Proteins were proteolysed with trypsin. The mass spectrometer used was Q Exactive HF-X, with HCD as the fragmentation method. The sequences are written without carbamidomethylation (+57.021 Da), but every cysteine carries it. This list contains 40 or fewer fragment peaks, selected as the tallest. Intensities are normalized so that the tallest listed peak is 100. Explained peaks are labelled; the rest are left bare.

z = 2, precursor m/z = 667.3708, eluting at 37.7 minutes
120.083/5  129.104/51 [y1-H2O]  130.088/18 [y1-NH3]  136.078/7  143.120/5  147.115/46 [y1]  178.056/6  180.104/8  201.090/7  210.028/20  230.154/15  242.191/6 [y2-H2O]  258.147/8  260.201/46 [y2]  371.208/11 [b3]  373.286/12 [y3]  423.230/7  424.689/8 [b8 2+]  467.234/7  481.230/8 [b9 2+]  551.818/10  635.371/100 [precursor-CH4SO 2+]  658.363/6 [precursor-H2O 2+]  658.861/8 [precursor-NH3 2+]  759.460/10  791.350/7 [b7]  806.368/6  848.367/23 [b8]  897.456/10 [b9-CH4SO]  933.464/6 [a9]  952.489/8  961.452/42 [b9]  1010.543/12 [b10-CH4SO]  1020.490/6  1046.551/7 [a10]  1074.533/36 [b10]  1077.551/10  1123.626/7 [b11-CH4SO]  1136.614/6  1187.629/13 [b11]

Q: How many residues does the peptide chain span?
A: Number of residues: 12.

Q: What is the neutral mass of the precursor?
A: 1332.727 Da, i.e. (m/z − 1.00728) × 2.

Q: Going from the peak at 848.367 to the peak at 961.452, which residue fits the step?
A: The match is leucine or isoleucine (L/I): gap 113.085, residue mass 113.084.

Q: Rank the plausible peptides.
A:
  RVDM(+15.99)SGEGIILK, 0.99

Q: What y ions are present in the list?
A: y1, y2 and y3.

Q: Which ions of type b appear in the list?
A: b3, b7, b8, b9, b10 and b11.

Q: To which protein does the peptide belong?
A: DUF2187 domain-containing protein (BTBSAS_40124, A0A1D2K490, Brochothrix thermosphacta), residues 21 to 32.

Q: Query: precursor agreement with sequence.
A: m/z calculated: 667.3608. Resulting error: +14.9 ppm.